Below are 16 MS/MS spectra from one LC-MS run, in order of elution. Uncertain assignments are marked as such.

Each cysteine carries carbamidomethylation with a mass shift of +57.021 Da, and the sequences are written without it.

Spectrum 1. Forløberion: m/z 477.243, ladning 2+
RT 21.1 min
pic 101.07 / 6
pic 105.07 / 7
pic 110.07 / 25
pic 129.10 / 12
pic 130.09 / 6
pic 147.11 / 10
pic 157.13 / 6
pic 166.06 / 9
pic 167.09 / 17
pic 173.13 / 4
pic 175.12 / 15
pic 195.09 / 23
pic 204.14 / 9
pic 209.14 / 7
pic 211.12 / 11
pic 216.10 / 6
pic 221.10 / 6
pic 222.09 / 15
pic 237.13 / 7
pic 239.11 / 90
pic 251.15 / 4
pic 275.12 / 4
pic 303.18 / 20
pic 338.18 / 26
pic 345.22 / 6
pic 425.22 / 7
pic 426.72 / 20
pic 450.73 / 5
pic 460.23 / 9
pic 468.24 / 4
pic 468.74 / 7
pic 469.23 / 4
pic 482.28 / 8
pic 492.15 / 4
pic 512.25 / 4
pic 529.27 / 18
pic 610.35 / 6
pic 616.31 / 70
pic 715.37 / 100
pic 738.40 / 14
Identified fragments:
Imm-Q: 101.07
Imm-H: 110.07
y1: 175.12
int HV-CO: 209.14
a2: 211.12
b2-H2O: 221.10
int HV: 237.13
b2: 239.11
y2: 303.18
b3: 338.18
b4: 425.22
y7(2+): 426.72
precursor-H2O(2+): 468.24
y4-NH3: 512.25
y4: 529.27
y5: 616.31
y6: 715.37
Peptide: THVSPEQR (0.99)
Theoretical neutral mass: 952.4726 Da | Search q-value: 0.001 | Protein: Transmembrane protein 120A (TMEM120A, A0A8V1AL89)

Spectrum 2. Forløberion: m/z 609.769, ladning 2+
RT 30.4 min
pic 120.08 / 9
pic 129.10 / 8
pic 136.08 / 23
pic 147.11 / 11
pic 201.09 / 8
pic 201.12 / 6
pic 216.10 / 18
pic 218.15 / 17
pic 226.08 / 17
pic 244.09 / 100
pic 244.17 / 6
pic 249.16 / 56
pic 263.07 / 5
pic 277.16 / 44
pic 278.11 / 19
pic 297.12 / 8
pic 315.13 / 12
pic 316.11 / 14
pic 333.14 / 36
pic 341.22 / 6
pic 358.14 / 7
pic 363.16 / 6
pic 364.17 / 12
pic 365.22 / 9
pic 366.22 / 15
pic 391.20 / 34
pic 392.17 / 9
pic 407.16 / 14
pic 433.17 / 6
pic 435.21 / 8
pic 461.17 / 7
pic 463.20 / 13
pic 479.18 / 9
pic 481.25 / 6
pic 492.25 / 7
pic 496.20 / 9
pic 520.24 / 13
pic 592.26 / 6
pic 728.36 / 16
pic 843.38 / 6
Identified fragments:
y1-H2O: 129.10
y1: 147.11
a2: 201.12
y2: 244.17
b3-H2O: 358.14
y7: 728.36
y8: 843.38
Peptide: EVM(ox)DPDSNAPK (0.90)
Theoretical neutral mass: 1217.5234 Da | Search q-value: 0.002

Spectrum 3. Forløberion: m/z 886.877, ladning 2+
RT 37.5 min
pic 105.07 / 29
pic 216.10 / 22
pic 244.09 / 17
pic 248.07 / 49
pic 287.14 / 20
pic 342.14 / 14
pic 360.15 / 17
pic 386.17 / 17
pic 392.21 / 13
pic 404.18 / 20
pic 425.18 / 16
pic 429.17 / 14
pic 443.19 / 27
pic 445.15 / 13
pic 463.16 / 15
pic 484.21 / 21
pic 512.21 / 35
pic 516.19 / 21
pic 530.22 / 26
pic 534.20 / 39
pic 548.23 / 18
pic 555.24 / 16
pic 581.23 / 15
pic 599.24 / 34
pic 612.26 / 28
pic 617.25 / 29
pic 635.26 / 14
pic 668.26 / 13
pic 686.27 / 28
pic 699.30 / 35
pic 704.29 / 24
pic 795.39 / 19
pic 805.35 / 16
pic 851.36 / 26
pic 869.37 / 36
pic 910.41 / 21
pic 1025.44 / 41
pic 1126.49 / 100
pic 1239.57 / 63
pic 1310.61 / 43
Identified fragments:
int SQ: 216.10
b2: 248.07
int SQA: 287.14
y4: 392.21
int STNT: 404.18
b4-H2O: 445.15
b4: 463.16
b5-H2O: 516.19
b5: 534.20
y8: 795.39
y9: 910.41
y10: 1025.44
y11: 1126.49
y12: 1239.57
y13: 1310.61
Peptide: SCSQALTDDSTNTGTSK (0.90)
Theoretical neutral mass: 1771.7530 Da | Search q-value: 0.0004 | Protein: FAST kinase domains 5 (FASTKD5, A0A8V0YX29)

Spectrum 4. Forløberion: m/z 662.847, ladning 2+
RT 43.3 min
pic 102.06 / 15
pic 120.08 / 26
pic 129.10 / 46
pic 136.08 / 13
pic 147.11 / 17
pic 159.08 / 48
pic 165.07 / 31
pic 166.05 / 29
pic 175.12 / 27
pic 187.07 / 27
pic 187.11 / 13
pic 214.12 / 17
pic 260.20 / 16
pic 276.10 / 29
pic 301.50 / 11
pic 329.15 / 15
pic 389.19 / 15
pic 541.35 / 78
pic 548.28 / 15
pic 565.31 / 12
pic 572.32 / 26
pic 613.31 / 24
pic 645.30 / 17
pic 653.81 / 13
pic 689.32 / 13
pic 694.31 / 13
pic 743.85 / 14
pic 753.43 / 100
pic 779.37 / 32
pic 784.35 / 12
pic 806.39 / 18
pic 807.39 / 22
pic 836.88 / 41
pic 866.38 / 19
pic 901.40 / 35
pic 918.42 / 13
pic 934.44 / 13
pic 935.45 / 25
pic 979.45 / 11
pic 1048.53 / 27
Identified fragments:
y1: 175.12
b2: 214.12
b3: 329.15
y5: 541.35
y11(2+): 613.31
y7: 753.43
b7: 784.35
Peptide: VNDDKPDPVVAR (0.99)
Theoretical neutral mass: 1323.6783 Da | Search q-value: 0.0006 | Protein: Cytochrome c oxidase assembly factor 7 (COA7, A0A8V1A5Q3)

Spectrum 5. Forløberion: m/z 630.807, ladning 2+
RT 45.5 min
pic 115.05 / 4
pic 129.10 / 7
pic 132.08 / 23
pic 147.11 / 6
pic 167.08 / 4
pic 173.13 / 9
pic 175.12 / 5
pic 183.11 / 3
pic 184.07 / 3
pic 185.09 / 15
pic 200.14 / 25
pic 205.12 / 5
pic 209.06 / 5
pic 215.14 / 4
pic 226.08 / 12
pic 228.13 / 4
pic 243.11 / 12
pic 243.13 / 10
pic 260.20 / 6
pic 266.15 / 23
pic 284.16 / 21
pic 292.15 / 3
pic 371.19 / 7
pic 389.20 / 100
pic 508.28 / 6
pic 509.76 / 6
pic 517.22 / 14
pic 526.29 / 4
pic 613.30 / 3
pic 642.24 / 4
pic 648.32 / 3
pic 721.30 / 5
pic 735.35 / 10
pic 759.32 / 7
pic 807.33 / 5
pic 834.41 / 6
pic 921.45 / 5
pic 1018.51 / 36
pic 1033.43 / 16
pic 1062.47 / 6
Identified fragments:
y1-H2O: 129.10
y1: 147.11
b2-NH3: 226.08
b2: 243.11
y2: 260.20
int PSV-H2O: 266.15
int PSV: 284.16
int PSVS: 371.19
y10(2+): 509.76
b6: 613.30
y6: 648.32
y7: 735.35
y9: 921.45
y10: 1018.51
Peptide: NQPSVSGSEDIK (0.99)
Theoretical neutral mass: 1259.5994 Da | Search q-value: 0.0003

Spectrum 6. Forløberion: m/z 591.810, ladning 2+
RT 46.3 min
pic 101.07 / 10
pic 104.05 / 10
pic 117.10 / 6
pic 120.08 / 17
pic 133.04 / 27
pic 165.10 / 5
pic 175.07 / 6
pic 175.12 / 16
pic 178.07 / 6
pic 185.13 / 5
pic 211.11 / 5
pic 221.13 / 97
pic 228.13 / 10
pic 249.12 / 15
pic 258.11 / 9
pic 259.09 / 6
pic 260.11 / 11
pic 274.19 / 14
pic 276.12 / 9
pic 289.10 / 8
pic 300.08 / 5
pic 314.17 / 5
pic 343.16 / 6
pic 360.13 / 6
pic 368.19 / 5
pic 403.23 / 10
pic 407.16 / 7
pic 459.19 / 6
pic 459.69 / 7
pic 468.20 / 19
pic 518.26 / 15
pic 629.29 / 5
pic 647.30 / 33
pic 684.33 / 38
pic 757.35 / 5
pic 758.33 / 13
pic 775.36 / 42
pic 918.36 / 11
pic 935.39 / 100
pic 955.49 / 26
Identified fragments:
Imm-Q: 101.07
y1: 175.12
b2-NH3: 211.11
b2: 228.13
b4-H2O: 368.19
y6: 684.33
y9: 955.49
Peptide: VQGTIPPGEER (0.90)
Theoretical neutral mass: 1181.6041 Da | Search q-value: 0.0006 | Protein: Cytosolic endo-beta-N-acetylglucosaminidase (ENGASE, P0C7A1)
Looks chimeric with: TFCQEDEVR [z=2] - b2 249.12, y2 274.19, y3 403.23, y4 518.26, y5 647.30, y6 775.36, y7 935.39

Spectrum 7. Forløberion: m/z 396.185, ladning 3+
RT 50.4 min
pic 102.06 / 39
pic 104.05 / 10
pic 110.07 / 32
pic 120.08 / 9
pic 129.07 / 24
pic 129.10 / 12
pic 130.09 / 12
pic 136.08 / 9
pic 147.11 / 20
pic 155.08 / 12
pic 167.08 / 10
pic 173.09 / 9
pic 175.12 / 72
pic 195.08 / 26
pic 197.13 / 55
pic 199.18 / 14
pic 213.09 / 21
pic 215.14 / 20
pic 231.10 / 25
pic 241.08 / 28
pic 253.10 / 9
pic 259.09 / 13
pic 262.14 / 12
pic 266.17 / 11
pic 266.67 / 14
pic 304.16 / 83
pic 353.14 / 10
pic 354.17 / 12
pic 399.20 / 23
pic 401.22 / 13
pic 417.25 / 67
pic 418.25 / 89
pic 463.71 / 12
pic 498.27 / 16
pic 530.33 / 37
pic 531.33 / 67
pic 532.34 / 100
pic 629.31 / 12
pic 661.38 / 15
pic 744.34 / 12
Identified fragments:
a1: 102.06
Imm-M: 104.05
Imm-H: 110.07
y1-H2O: 129.10
y1-NH3: 130.09
y1: 147.11
a2: 215.14
y2: 262.14
b3-H2O: 354.17
y3: 399.20
y8-H2O(2+): 463.71
y4: 498.27
y5: 629.31
y6: 744.34
Peptide: EIEADMVHDK (0.95)
Theoretical neutral mass: 1185.5336 Da | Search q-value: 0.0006 | Protein: PNN interacting serine and arginine rich protein (PNISR, A0A8V0XJC7)

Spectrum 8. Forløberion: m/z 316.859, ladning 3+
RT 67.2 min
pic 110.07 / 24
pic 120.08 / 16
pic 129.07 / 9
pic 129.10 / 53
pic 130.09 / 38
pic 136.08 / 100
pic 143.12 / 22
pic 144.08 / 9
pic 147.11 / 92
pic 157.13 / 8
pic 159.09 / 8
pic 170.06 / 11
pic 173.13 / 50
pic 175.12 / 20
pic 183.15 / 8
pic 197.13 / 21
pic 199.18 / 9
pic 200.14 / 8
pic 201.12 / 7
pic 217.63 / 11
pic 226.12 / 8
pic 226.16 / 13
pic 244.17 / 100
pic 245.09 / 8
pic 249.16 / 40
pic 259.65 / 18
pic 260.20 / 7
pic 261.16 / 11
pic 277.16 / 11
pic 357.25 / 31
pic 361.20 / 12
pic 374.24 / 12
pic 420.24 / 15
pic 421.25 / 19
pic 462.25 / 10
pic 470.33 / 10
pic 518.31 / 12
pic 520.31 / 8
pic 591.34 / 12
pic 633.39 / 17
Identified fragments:
Imm-H: 110.07
y1-H2O: 129.10
y1-NH3: 130.09
y1: 147.11
y4(2+): 244.17
y2: 261.16
y3: 374.24
b4: 462.25
Peptide: PNLHILNK (0.45) / NLPHLLNK (0.10)
More than one peptide fits the precursor and some of the fragments.

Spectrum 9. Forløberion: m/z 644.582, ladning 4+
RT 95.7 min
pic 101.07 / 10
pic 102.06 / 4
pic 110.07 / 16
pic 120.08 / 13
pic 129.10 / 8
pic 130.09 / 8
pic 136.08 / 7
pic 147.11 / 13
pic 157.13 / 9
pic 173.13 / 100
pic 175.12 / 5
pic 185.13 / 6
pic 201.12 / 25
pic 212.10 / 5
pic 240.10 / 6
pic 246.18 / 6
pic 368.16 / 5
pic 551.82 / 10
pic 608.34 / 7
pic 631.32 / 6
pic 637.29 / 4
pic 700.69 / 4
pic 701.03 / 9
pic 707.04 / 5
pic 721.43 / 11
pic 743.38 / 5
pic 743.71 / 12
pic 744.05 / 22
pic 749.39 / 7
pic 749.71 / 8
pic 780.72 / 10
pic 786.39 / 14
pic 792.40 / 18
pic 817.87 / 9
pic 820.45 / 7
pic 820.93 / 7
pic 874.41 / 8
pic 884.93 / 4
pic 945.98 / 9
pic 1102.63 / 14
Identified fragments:
Imm-Q: 101.07
Imm-E: 102.06
Imm-H: 110.07
Imm-F: 120.08
y1-H2O: 129.10
y1-NH3: 130.09
y1: 147.11
a2: 173.13
b2: 201.12
int PN: 212.10
y2: 246.18
y10(2+): 551.82
y5: 608.34
y6: 721.43
y20(3+): 749.39
y21(3+): 792.40
y17(2+): 945.98
y10: 1102.63
Peptide: SLEQQVNHSQQGHPNAVLFSQVK (0.90)
Theoretical neutral mass: 2574.2939 Da | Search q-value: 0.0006 | Protein: PAX-interacting protein 1 (PAXIP1, A0A8V1A214)

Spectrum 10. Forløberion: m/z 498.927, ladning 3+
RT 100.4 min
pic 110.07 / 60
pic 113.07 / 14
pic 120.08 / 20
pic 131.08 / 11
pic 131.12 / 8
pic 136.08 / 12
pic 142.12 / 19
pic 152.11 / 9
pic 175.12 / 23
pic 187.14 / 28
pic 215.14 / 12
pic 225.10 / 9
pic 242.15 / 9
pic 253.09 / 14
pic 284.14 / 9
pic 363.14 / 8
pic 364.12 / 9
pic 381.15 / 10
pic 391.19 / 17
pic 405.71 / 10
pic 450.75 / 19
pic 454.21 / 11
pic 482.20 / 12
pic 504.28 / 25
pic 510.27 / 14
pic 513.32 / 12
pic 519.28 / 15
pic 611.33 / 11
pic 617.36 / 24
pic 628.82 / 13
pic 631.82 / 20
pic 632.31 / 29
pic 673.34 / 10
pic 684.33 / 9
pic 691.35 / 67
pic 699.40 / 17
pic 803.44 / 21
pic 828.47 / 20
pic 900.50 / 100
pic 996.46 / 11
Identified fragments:
Imm-H: 110.07
y1: 175.12
a2: 187.14
b2: 215.14
int DH-CO: 225.10
int DH: 253.09
int PW: 284.14
int QDH: 381.15
y3: 391.19
y7(2+): 450.75
int TQDH: 482.20
y4: 504.28
y8-H2O(2+): 510.27
y8(2+): 519.28
y5: 617.36
y10-H2O(2+): 631.82
y10-NH3(2+): 632.31
y11(2+): 691.35
y6: 803.44
y7: 900.50
Peptide: LTQDHPWLLSER (0.99)
Theoretical neutral mass: 1493.7627 Da | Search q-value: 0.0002

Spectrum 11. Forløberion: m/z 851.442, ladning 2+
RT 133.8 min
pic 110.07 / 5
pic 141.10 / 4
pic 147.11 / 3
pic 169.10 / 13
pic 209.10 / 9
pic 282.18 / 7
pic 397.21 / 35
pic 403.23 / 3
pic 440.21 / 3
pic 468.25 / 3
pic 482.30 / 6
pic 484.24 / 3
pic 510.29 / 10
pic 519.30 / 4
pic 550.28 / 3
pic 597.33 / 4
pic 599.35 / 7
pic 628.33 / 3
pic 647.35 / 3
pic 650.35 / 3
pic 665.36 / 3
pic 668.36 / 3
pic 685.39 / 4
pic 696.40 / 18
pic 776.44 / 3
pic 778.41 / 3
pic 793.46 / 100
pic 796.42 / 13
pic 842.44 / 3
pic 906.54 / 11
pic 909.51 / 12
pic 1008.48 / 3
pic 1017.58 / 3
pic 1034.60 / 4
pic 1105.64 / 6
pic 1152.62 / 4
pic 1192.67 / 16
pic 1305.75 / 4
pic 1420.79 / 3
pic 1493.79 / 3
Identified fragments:
Imm-H: 110.07
y1: 147.11
b2: 209.10
y7-H2O(2+): 403.23
y4: 468.25
b5: 550.28
precursor-H2O(2+): 842.44
b9: 1008.48
y10: 1152.62
y13: 1493.79
Peptide: HAQNVTVEEIISAYK (0.90)
Theoretical neutral mass: 1700.8733 Da | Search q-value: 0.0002

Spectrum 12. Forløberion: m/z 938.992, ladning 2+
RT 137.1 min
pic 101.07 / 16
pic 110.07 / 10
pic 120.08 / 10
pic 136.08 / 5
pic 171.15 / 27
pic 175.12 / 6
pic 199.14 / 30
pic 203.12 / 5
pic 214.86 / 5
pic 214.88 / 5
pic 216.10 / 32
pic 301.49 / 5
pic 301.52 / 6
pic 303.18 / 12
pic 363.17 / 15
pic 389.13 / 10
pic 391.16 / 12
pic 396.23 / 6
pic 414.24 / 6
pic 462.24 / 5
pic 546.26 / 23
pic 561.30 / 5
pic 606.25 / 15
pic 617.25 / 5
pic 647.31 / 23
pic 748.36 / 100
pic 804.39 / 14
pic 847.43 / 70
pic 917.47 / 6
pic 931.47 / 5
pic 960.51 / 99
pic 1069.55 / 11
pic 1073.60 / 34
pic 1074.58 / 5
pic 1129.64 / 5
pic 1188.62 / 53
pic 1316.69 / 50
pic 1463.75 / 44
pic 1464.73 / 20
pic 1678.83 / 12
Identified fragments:
Imm-Q: 101.07
Imm-F: 120.08
a2: 171.15
y1: 175.12
b2: 199.14
int SQ: 216.10
y2: 303.18
int SQF: 363.17
int FQD: 391.16
b4-H2O: 396.23
b4: 414.24
int VSQF: 462.24
y5: 546.26
b5: 561.30
y6: 647.31
y7: 748.36
b7: 804.39
y8: 847.43
b8: 917.47
y9: 960.51
y10: 1073.60
b10: 1129.64
y11: 1188.62
y12: 1316.69
y13: 1463.75
y15: 1678.83
Peptide: VVSQFQDILVTTGGEQR (0.99)
Theoretical neutral mass: 1875.9690 Da | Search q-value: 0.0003 | Protein: Exonuclease 3'-5' domain containing 3 (EXD3, A0A8V1AIT1)

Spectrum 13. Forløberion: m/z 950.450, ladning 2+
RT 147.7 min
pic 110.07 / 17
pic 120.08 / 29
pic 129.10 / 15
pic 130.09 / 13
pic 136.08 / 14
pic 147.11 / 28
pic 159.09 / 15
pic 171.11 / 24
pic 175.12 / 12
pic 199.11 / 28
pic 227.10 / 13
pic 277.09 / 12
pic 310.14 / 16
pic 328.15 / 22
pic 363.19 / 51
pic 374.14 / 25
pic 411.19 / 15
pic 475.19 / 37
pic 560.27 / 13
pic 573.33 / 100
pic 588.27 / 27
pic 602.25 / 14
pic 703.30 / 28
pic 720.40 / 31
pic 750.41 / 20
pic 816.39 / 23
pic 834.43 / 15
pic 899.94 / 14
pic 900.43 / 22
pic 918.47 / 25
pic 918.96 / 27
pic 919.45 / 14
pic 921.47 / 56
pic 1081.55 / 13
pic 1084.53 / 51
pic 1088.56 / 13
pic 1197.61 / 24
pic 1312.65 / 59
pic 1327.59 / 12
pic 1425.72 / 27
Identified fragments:
Imm-F: 120.08
y1-H2O: 129.10
y1-NH3: 130.09
Imm-Y: 136.08
y1: 147.11
a2: 171.11
b2: 199.11
int PE: 227.10
int EM(ox): 277.09
b3-H2O: 310.14
b3: 328.15
y3: 363.19
int PEM(ox): 374.14
b4-CH4SO: 411.19
b4: 475.19
a5: 560.27
y5: 573.33
b5: 588.27
int PEM(ox)ID: 602.25
b6: 703.30
y6: 720.40
b7: 816.39
y7: 834.43
y15(2+): 899.94
y15(2+)+i: 900.43
y8: 921.47
y9: 1084.53
y10: 1197.61
y11: 1312.65
b11: 1327.59
y12: 1425.72
Peptide: TPEM(ox)IDLYSNFPISEK (0.90)
Theoretical neutral mass: 1898.8972 Da | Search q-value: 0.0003 | Protein: Cyclin-G-associated kinase (GAK, A0A8V0YRN4)

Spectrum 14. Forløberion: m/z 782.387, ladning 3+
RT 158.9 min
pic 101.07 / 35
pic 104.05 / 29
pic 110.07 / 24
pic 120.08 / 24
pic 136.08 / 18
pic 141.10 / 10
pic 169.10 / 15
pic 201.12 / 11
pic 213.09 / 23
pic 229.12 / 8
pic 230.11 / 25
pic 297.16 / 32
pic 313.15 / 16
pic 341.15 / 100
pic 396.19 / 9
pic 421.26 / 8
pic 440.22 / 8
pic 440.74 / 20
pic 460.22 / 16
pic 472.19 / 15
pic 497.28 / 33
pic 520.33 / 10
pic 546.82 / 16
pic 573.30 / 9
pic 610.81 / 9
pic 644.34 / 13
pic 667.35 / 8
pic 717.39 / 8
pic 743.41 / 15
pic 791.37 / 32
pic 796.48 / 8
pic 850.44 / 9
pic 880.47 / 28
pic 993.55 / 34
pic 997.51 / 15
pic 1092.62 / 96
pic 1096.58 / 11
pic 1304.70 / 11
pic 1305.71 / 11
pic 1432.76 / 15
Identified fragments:
Imm-Q: 101.07
Imm-M: 104.05
Imm-H: 110.07
Imm-F: 120.08
b3-H2O: 297.16
y8(2+): 396.19
y8: 791.37
b8: 850.44
b9: 997.51
b10: 1096.58
Peptide: NSLHVEGLFVIDTEPGMGSSQK (0.60)

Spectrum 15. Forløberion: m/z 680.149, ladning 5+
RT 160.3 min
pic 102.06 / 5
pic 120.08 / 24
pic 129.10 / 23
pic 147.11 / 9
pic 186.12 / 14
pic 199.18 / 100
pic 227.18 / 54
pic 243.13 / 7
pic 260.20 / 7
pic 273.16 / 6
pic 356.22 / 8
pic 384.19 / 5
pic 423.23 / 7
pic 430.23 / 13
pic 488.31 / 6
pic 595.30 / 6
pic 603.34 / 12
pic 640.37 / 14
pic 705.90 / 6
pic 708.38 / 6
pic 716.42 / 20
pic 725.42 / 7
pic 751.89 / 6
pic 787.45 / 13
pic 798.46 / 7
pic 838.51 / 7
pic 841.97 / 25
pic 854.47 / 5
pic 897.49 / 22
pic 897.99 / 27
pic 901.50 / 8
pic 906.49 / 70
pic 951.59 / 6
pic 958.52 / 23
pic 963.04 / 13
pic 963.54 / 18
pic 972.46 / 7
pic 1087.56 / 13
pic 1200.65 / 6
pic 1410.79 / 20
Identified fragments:
Imm-E: 102.06
Imm-F: 120.08
y1-H2O: 129.10
y1: 147.11
y4: 430.23
b11(2+): 595.30
y6: 640.37
b13(2+): 708.38
b14(2+): 751.89
b18-NH3(2+): 972.46
Peptide: RLETEASAGHHLISPNCSPPLDLNFPLPGEK (0.60)
Looks chimeric with: LLESGKPILEGNALDEVLK [z=3] - b2 227.18, y2 260.20, b3 356.22, y4 488.31, y5 603.34, y6 716.42, b7 725.42, y7 787.45, b8 838.51, y8 901.50, b9 951.59, y9 958.52, y10 1087.56, y11 1200.65, y13 1410.79

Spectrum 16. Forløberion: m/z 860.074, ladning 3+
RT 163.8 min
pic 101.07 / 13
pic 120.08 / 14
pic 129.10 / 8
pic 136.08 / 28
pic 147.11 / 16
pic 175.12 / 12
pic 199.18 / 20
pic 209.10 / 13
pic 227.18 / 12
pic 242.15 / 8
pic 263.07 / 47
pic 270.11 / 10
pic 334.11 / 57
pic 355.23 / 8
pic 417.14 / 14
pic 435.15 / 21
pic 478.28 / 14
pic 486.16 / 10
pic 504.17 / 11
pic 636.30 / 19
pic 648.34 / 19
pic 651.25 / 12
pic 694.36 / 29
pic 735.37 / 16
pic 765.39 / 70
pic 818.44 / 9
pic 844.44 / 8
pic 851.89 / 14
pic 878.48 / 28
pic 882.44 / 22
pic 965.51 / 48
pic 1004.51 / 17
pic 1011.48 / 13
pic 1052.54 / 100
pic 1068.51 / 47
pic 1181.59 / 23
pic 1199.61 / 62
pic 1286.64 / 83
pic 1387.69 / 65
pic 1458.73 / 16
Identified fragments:
Imm-Q: 101.07
Imm-F: 120.08
y1-H2O: 129.10
Imm-Y: 136.08
y1: 147.11
a2: 199.18
b2: 227.18
b3: 355.23
y5: 636.30
y6: 735.37
y7-CH4SO: 818.44
b8: 844.44
y7: 882.44
y9-CH4SO: 1004.51
y8: 1011.48
y9: 1068.51
y10: 1181.59
Peptide: ILQSSSEVGYDAM(ox)LGEFVNM(ox)VEK (0.90)
Theoretical neutral mass: 2577.1979 Da | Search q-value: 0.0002 | Protein: 60 kDa heat shock protein, mitochondrial (HSPD1, Q5ZL72)
Looks chimeric with: M(ox)DATSFSSIASEFGVR [z=2] - y1 175.12, b2 263.07, b3 334.11, b4 435.15, y4 478.28, y6 694.36, y7 765.39, y8 878.48, y9 965.51, y10 1052.54, y11 1199.61, y12 1286.64, y13 1387.69, y14 1458.73

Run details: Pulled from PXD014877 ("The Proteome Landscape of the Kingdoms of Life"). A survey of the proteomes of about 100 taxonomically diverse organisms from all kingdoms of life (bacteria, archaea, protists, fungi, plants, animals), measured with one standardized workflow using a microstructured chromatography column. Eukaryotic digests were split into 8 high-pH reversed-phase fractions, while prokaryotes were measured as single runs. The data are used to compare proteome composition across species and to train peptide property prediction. The sample: organism: Gallus gallus; fraction: high-pH fraction 7. The digest was prepared with trypsin. Spectra were acquired by HCD fragmentation; the instrument was Q Exactive.